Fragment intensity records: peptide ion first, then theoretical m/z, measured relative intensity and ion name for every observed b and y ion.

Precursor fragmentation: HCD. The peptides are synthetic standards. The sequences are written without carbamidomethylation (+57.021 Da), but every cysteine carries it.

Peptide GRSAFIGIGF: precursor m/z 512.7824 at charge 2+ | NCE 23
```
MZ:166.086 intensity:33.4 id:y(1)
MZ:223.108 intensity:80.4 id:y(2)
MZ:336.192 intensity:5.6 id:y(3)
MZ:345.190 intensity:8.0 id:b(7)^2
MZ:372.199 intensity:1.0 id:b(4)
MZ:393.213 intensity:8.6 id:y(4)
MZ:401.732 intensity:13.6 id:b(8)^2
MZ:430.243 intensity:10.2 id:b(9)^2
MZ:506.297 intensity:4.7 id:y(5)
MZ:519.267 intensity:6.8 id:b(5)
MZ:632.352 intensity:25.0 id:b(6)
MZ:689.373 intensity:46.4 id:b(7)
MZ:802.457 intensity:100.0 id:b(8)
MZ:859.478 intensity:35.3 id:b(9)
```

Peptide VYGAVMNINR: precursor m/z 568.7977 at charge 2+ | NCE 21
```
MZ:175.119 intensity:2.4 id:y(1)
MZ:263.139 intensity:43.1 id:b(2)
MZ:289.162 intensity:6.2 id:y(2)
MZ:320.160 intensity:14.8 id:b(3)
MZ:373.703 intensity:1.0 id:y(6)^2
MZ:391.198 intensity:26.0 id:b(4)
MZ:402.246 intensity:3.2 id:y(3)
MZ:409.221 intensity:0.7 id:y(7)^2
MZ:437.732 intensity:5.5 id:y(8)^2
MZ:490.266 intensity:17.6 id:b(5)
MZ:516.289 intensity:14.2 id:y(4)
MZ:519.263 intensity:21.4 id:y(9)^2
MZ:621.307 intensity:4.7 id:b(6)
MZ:647.329 intensity:49.7 id:y(5)
MZ:735.349 intensity:1.1 id:b(7)
MZ:746.398 intensity:36.5 id:y(6)
MZ:817.435 intensity:8.6 id:y(7)
MZ:848.433 intensity:2.9 id:b(8)
MZ:874.456 intensity:100.0 id:y(8)
MZ:962.476 intensity:0.9 id:b(9)
MZ:1037.520 intensity:8.6 id:y(9)
```

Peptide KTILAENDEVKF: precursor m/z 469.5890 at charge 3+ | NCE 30
```
MZ:166.086 intensity:54.2 id:y(1)
MZ:197.128 intensity:1.3 id:y(3)^2
MZ:228.663 intensity:1.5 id:b(4)^2
MZ:230.150 intensity:11.0 id:b(2)
MZ:264.181 intensity:3.1 id:b(5)^2
MZ:294.181 intensity:99.7 id:y(2)
MZ:319.163 intensity:3.8 id:y(5)^2
MZ:328.703 intensity:2.3 id:b(6)^2
MZ:343.234 intensity:52.7 id:b(3)
MZ:376.185 intensity:6.2 id:y(6)^2
MZ:385.724 intensity:0.8 id:b(7)^2
MZ:393.250 intensity:51.7 id:y(3)
MZ:440.706 intensity:1.3 id:y(7)^2
MZ:443.237 intensity:3.8 id:b(8)^2
MZ:456.318 intensity:100.0 id:b(4)
MZ:476.225 intensity:2.2 id:y(8)^2
MZ:522.292 intensity:24.0 id:y(4)
MZ:527.355 intensity:82.4 id:b(5)
MZ:532.767 intensity:0.6 id:y(9)^2
MZ:637.319 intensity:30.8 id:y(5)
MZ:656.398 intensity:28.3 id:b(6)
MZ:751.362 intensity:27.9 id:y(6)
MZ:770.441 intensity:4.2 id:b(7)
MZ:880.405 intensity:6.2 id:y(7)
MZ:885.468 intensity:6.8 id:b(8)
MZ:951.442 intensity:2.9 id:y(8)
MZ:1014.510 intensity:3.9 id:b(9)
MZ:1064.526 intensity:0.4 id:y(9)
MZ:1113.579 intensity:2.5 id:b(10)
```

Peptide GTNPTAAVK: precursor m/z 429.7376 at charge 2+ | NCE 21
```
MZ:147.113 intensity:4.8 id:y(1)
MZ:159.076 intensity:22.8 id:b(2)
MZ:246.181 intensity:1.7 id:y(2)
MZ:273.119 intensity:6.4 id:b(3)
MZ:293.682 intensity:12.6 id:y(6)^2
MZ:317.218 intensity:2.2 id:y(3)
MZ:350.703 intensity:50.9 id:y(7)^2
MZ:370.172 intensity:0.5 id:b(4)
MZ:388.255 intensity:2.8 id:y(4)
MZ:401.227 intensity:2.5 id:y(8)^2
MZ:471.220 intensity:0.2 id:b(5)
MZ:489.303 intensity:5.4 id:y(5)
MZ:542.257 intensity:0.5 id:b(6)
MZ:586.356 intensity:100.0 id:y(6)
MZ:613.294 intensity:0.6 id:b(7)
MZ:700.399 intensity:49.8 id:y(7)
MZ:712.362 intensity:1.5 id:b(8)
```

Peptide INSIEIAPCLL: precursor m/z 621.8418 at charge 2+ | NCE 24
```
MZ:132.102 intensity:2.8 id:y(1)
MZ:228.134 intensity:3.4 id:b(2)
MZ:245.186 intensity:14.6 id:y(2)
MZ:315.166 intensity:7.5 id:b(3)
MZ:405.217 intensity:6.1 id:y(3)
MZ:428.250 intensity:4.0 id:b(4)
MZ:502.269 intensity:65.1 id:y(4)
MZ:557.293 intensity:22.9 id:b(5)
MZ:573.307 intensity:100.0 id:y(5)
MZ:670.377 intensity:32.6 id:b(6)
MZ:686.391 intensity:2.7 id:y(6)
MZ:741.414 intensity:18.4 id:b(7)
MZ:998.498 intensity:24.5 id:b(9)
MZ:1111.582 intensity:2.6 id:b(10)
```

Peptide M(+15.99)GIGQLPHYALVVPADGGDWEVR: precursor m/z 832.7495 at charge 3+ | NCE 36
```
MZ:175.119 intensity:14.3 id:y(1)
MZ:205.064 intensity:14.4 id:b(2)
MZ:274.187 intensity:19.6 id:y(2)
MZ:318.148 intensity:32.1 id:b(3)
MZ:375.170 intensity:2.5 id:b(4)
MZ:403.230 intensity:3.0 id:y(3)
MZ:425.716 intensity:7.5 id:b(8)^2
MZ:503.228 intensity:3.2 id:b(5)
MZ:507.247 intensity:8.9 id:b(9)^2
MZ:542.766 intensity:28.4 id:b(10)^2
MZ:551.252 intensity:13.9 id:y(10)^2
MZ:589.309 intensity:43.7 id:y(4)
MZ:599.308 intensity:10.6 id:b(11)^2
MZ:616.312 intensity:5.8 id:b(6)
MZ:704.336 intensity:1.6 id:y(5)
MZ:761.358 intensity:3.8 id:y(6)
MZ:818.379 intensity:55.8 id:y(7)
MZ:850.424 intensity:6.2 id:b(8)
MZ:933.406 intensity:31.5 id:y(8)
MZ:1004.443 intensity:29.3 id:y(9)
MZ:1013.487 intensity:3.0 id:b(9)
MZ:1084.524 intensity:14.2 id:b(10)
MZ:1101.496 intensity:100.0 id:y(10)
MZ:1197.609 intensity:12.2 id:b(11)
MZ:1200.564 intensity:11.6 id:y(11)
MZ:1296.677 intensity:7.0 id:b(12)
MZ:1299.633 intensity:5.7 id:y(12)
MZ:1395.745 intensity:1.6 id:b(13)
MZ:1412.717 intensity:1.2 id:y(13)
MZ:1483.754 intensity:1.2 id:y(14)
MZ:1646.817 intensity:1.4 id:y(15)
```

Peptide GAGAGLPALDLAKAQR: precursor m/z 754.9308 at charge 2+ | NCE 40
```
MZ:129.066 intensity:12.0 id:b(2)
MZ:175.119 intensity:17.3 id:y(1)
MZ:186.087 intensity:30.5 id:b(3)
MZ:257.124 intensity:6.0 id:b(4)
MZ:303.178 intensity:6.2 id:y(2)
MZ:314.146 intensity:21.7 id:b(5)
MZ:374.215 intensity:14.0 id:y(3)
MZ:427.230 intensity:2.6 id:b(6)
MZ:457.775 intensity:4.8 id:y(8)^2
MZ:493.293 intensity:4.0 id:y(9)^2
MZ:502.310 intensity:12.8 id:y(4)
MZ:524.283 intensity:0.4 id:b(7)
MZ:541.819 intensity:10.7 id:y(10)^2
MZ:573.347 intensity:17.5 id:y(5)
MZ:598.362 intensity:1.1 id:y(11)^2
MZ:686.431 intensity:55.6 id:y(6)
MZ:801.458 intensity:20.5 id:y(7)
MZ:914.542 intensity:13.8 id:y(8)
MZ:985.579 intensity:13.5 id:y(9)
MZ:1082.632 intensity:100.0 id:y(10)
MZ:1195.716 intensity:2.3 id:y(11)
MZ:1252.737 intensity:6.7 id:y(12)
MZ:1323.774 intensity:0.4 id:y(13)
MZ:1380.796 intensity:0.5 id:y(14)
```

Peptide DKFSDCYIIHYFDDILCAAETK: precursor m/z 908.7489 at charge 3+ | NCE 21
```
MZ:147.113 intensity:9.0 id:y(1)
MZ:244.129 intensity:80.7 id:b(2)
MZ:248.160 intensity:39.1 id:y(2)
MZ:391.198 intensity:36.1 id:b(3)
MZ:519.277 intensity:12.5 id:y(5)
MZ:593.257 intensity:64.2 id:b(5)
MZ:640.292 intensity:93.3 id:b(10)^2
MZ:679.308 intensity:37.8 id:y(6)
MZ:721.824 intensity:99.0 id:b(11)^2
MZ:723.334 intensity:12.7 id:y(12)^2
MZ:791.864 intensity:62.9 id:y(13)^2
MZ:792.392 intensity:67.9 id:y(7)
MZ:795.358 intensity:37.3 id:b(12)^2
MZ:848.406 intensity:20.0 id:y(14)^2
MZ:852.872 intensity:46.3 id:b(13)^2
MZ:905.476 intensity:32.7 id:y(8)
MZ:910.385 intensity:27.9 id:b(14)^2
MZ:966.927 intensity:48.7 id:b(15)^2
MZ:1020.503 intensity:22.4 id:y(9)
MZ:1023.469 intensity:20.7 id:b(16)^2
MZ:1066.495 intensity:83.8 id:y(17)^2
MZ:1124.008 intensity:17.9 id:y(18)^2
MZ:1135.530 intensity:30.0 id:y(10)
MZ:1139.003 intensity:15.5 id:b(18)^2
MZ:1142.519 intensity:21.0 id:b(9)
MZ:1167.525 intensity:62.1 id:y(19)^2
MZ:1239.043 intensity:32.6 id:b(20)^2
MZ:1241.059 intensity:100.0 id:y(20)^2
MZ:1282.598 intensity:31.2 id:y(11)
MZ:1445.662 intensity:19.0 id:y(12)
```

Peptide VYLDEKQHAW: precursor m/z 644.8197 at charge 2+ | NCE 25
```
MZ:205.097 intensity:37.5 id:y(1)
MZ:263.139 intensity:65.8 id:b(2)
MZ:276.134 intensity:29.4 id:y(2)
MZ:376.223 intensity:14.1 id:b(3)
MZ:413.193 intensity:16.2 id:y(3)
MZ:507.256 intensity:37.3 id:b(8)^2
MZ:513.754 intensity:71.5 id:y(8)^2
MZ:542.775 intensity:100.0 id:b(9)^2
MZ:595.285 intensity:83.8 id:y(9)^2
MZ:669.347 intensity:16.2 id:y(5)
MZ:798.389 intensity:14.7 id:y(6)
MZ:876.446 intensity:9.6 id:b(7)
MZ:913.416 intensity:51.8 id:y(7)
MZ:1013.505 intensity:28.5 id:b(8)
MZ:1026.500 intensity:86.9 id:y(8)
```

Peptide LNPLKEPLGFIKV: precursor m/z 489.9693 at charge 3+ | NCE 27
```
MZ:118.086 intensity:1.1 id:y(1)
MZ:228.134 intensity:36.7 id:b(2)
MZ:246.181 intensity:11.2 id:y(2)
MZ:253.670 intensity:0.8 id:y(4)^2
MZ:282.181 intensity:0.7 id:y(5)^2
MZ:325.187 intensity:0.9 id:b(3)
MZ:348.208 intensity:0.2 id:b(6)^2
MZ:359.265 intensity:4.0 id:y(3)
MZ:387.250 intensity:3.2 id:y(7)^2
MZ:396.734 intensity:1.4 id:b(7)^2
MZ:438.271 intensity:0.4 id:b(4)
MZ:453.276 intensity:0.5 id:b(8)^2
MZ:506.334 intensity:1.8 id:y(4)
MZ:515.818 intensity:7.5 id:y(9)^2
MZ:555.321 intensity:0.3 id:b(10)^2
MZ:563.355 intensity:16.1 id:y(5)
MZ:572.360 intensity:5.4 id:y(10)^2
MZ:620.887 intensity:100.0 id:y(11)^2
MZ:676.439 intensity:1.3 id:y(6)
MZ:677.908 intensity:5.9 id:y(12)^2
MZ:695.409 intensity:1.1 id:b(6)
MZ:773.492 intensity:8.0 id:y(7)
MZ:792.461 intensity:0.6 id:b(7)
MZ:902.535 intensity:4.4 id:y(8)
MZ:905.545 intensity:0.2 id:b(8)
MZ:962.567 intensity:0.2 id:b(9)
MZ:1030.630 intensity:5.6 id:y(9)
MZ:1109.635 intensity:0.4 id:b(10)
MZ:1143.714 intensity:0.8 id:y(10)
```

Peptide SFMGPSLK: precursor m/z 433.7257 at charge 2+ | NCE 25
```
MZ:147.113 intensity:2.0 id:y(1)
MZ:235.108 intensity:31.6 id:b(2)
MZ:260.197 intensity:1.3 id:y(2)
MZ:316.675 intensity:2.8 id:y(6)^2
MZ:347.229 intensity:0.6 id:y(3)
MZ:366.148 intensity:1.2 id:b(3)
MZ:390.210 intensity:3.7 id:y(7)^2
MZ:423.170 intensity:0.7 id:b(4)
MZ:444.282 intensity:6.5 id:y(4)
MZ:501.303 intensity:38.0 id:y(5)
MZ:632.344 intensity:100.0 id:y(6)
MZ:779.412 intensity:2.0 id:y(7)
```

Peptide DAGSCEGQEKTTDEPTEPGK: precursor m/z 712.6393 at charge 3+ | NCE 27
```
MZ:187.071 intensity:42.2 id:b(2)
MZ:244.093 intensity:12.9 id:b(3)
MZ:301.187 intensity:44.1 id:y(3)
MZ:314.669 intensity:8.4 id:y(6)^2
MZ:331.125 intensity:8.1 id:b(4)
MZ:628.330 intensity:32.2 id:y(6)
MZ:757.373 intensity:7.3 id:y(7)
MZ:758.860 intensity:39.3 id:y(14)^2
MZ:823.381 intensity:24.7 id:y(15)^2
MZ:872.400 intensity:18.2 id:y(8)
MZ:903.397 intensity:42.5 id:y(16)^2
MZ:946.913 intensity:30.2 id:y(17)^2
MZ:975.423 intensity:100.0 id:y(18)^2
MZ:1074.495 intensity:8.6 id:y(10)
```